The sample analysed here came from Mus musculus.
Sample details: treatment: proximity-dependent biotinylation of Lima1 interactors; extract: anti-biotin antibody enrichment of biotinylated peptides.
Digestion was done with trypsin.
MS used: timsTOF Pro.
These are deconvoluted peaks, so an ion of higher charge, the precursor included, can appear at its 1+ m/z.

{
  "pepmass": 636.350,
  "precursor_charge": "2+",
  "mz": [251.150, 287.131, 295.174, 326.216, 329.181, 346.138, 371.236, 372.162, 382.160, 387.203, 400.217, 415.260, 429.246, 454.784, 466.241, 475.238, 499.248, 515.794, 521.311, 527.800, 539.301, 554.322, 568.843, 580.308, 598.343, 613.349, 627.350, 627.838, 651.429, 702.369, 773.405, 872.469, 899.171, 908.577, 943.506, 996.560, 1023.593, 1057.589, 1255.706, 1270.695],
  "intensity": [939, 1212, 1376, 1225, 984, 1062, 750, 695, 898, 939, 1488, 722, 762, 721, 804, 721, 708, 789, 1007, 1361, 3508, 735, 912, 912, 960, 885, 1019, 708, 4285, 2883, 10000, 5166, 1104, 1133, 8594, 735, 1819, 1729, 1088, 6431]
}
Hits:
  SQIAVAYHNIR: 99%
Modified residues: none
Formula: C56H90N18O16
Calculated monoisotopic mass: 1270.6782 Da
Bonds covered: 5 of 10
Protein: Cell division cycle protein 23 homolog (Cdc23, Q8BGZ4)
Location: 267-277
Species: Mus musculus
Measured neutral mass: 1270.685 Da
Peptide ends: one end was not made by the enzyme
Fragment matches:
329.181  b3
387.203  y6^2
400.217  b4
539.301  y4
627.838  prec-NH3^2
702.369  y5
773.405  y6
872.469  y7
943.506  y8